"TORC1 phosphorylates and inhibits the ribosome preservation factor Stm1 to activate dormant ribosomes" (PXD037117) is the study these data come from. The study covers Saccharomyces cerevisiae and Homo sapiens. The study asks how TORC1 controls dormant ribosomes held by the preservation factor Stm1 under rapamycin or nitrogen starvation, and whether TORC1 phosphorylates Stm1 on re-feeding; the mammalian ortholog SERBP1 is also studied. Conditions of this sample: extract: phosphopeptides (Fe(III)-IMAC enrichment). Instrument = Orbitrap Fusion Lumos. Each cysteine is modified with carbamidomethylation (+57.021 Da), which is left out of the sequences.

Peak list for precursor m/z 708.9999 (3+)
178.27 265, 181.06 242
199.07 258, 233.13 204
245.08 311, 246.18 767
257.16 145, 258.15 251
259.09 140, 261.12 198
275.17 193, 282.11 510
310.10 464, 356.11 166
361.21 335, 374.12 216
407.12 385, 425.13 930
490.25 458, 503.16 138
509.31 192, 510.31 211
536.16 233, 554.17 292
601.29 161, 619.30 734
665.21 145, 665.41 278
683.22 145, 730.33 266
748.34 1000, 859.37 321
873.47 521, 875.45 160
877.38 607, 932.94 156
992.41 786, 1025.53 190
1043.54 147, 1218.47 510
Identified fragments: no assignments
Peptide matches: unidentified
Neutral mass: 2123.978 Da